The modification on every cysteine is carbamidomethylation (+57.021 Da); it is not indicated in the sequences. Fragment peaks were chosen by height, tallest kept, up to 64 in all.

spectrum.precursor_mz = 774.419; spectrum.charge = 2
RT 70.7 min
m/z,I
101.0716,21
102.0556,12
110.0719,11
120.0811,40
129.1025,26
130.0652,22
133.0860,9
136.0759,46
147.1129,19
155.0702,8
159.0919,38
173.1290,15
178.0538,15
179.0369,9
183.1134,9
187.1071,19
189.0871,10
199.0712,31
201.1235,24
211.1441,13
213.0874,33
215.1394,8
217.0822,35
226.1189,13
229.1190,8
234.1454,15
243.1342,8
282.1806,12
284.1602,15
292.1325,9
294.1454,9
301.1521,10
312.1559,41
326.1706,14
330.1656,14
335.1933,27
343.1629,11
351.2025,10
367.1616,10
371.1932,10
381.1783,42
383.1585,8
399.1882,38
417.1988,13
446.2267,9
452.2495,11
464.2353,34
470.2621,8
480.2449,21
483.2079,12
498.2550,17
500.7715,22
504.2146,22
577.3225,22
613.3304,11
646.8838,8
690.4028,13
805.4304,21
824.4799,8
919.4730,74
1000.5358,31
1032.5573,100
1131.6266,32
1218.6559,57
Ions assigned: 147.11 = y1 +K, 234.15 = y2 +S, 335.19 = y3 +T, 464.24 = y4 +E, 577.32 = y5 +I, 690.40 = y6 +L, 805.43 = y7 +D, 919.47 = y8 +N, 1032.56 = y9 +L, 1131.63 = y10 +V, 1218.66 = y11 +S, 217.08 = b2 +ES, 330.17 = b3 +I, 417.20 = b4 +S, 129.10 = y1-H2O, 446.23 = y4-H2O, 199.07 = b2-H2O, 312.16 = b3-H2O, 399.19 = b4-H2O, 498.26 = b5-H2O, 102.06 = a1, 189.09 = a2, 173.13 = internal SI-CO, 183.11 = internal SI-H2O, 187.11 = internal SV, 201.12 = internal SI, 215.14 = internal IE-CO, 229.12 = internal DL, 243.13 = internal IE, 343.16 = internal LND
Leading candidate: ESISVLNDLIETSK, almost certain
PTMs: none; Chemical formula: C66H114N16O26; Calculated mass: 1546.8090 Da; Matched intensity: 57%; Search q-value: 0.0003

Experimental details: Digestion protease: trypsin. Data were collected with HCD fragmentation on Q Exactive.